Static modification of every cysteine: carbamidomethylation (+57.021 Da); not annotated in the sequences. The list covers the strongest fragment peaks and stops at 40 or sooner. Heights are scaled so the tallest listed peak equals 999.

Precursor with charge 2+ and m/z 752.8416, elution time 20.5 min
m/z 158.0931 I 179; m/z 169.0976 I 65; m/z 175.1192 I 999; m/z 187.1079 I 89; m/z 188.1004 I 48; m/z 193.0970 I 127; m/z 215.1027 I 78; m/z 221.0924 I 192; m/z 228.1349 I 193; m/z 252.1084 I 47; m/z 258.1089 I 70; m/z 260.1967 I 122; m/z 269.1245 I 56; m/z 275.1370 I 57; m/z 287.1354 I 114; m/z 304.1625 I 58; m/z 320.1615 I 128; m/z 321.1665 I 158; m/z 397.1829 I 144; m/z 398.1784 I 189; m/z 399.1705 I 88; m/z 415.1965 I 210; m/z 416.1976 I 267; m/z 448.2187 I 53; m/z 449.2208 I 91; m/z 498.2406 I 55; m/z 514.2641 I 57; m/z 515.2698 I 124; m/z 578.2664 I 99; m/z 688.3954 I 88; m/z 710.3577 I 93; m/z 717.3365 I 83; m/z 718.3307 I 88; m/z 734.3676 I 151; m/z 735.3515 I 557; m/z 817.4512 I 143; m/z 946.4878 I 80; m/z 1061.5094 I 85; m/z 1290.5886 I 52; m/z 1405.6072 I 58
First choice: VDDNDEENNSILK (0.90)
Modifications: none
Calculated mass: 1503.6689 Da
Precursor error: -0.2 ppm
Cleavages seen: 7 of 12
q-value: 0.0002
Order not fixed by the main ion series: D3-N4, N8-I11, L12-K13
Assignments:
260.1967 y2
688.3954 y6
817.4512 y7
946.4878 y8
1061.5094 y9
1290.5886 y11
1405.6072 y12
215.1027 b2
187.1079 a2

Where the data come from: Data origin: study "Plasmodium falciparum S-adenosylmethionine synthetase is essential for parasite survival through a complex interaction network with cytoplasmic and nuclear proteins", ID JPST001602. The study characterises S-adenosylmethionine synthetase (PfSAMS) of Plasmodium falciparum with a conditional knockdown and proximity-dependent biotin identification (BioID). Parasite lines expressing PfSAMS fused to GFP-BirA were biotin-labelled, and biotinylated proteins from schizonts or gametocytes were enriched on streptavidin and compared with controls to define the PfSAMS interaction network. Sample details: organism: Plasmodium falciparum; strain: NF54; extract: streptavidin pull-down of biotinylated proteins; method: nanoLC-MS/MS Orbitrap Exploris 480 DDA positive mode. Cleavage enzyme: trypsin. Peptide fragmentation: HCD.